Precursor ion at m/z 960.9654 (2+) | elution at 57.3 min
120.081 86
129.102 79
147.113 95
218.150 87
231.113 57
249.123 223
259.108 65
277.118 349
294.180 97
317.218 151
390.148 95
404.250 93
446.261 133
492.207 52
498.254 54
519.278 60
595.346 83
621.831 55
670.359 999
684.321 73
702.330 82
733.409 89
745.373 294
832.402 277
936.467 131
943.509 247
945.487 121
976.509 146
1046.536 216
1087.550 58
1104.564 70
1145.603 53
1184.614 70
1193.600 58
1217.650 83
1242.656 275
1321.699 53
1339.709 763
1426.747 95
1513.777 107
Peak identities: 120.081: immonium F, 129.102: y1-18, 147.113: y1, 218.150: y2, 249.123: a2, 259.108: b2-18, 277.118: b2, 294.180: int. PPV, 317.218: y3, 390.148: b3-18, 404.250: y4, 519.278: y5, 595.346: int. PPVTLS, 621.831: y12(2+), 670.359: y13(2+), 745.373: y7, 832.402: y8, 945.487: y9, 1046.536: y10, 1145.603: y11, 1242.656: y12, 1321.699: y13-18, 1339.709: y13, 1426.747: y14, 1513.777: y15
First choice: EFMSSPPVTLSPEDSVAK (very high)
Modified residues: none
Molecular formula: C84H133N19O30S
Error: -1.2 ppm
Intensity explained: 78%
Precursor neutral mass: 1919.916 Da
Residues whose order the peaks leave open: E1-F2, P12-E13

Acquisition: Sample conditions: organism: Metallosphaera javensis and Candidatus Micrarchaeota ARM-1; material: whole cells; treatment: co-culture with symbiont ARM-1. The digest was prepared with trypsin. Acquired on Orbitrap Exploris 480 with HCD.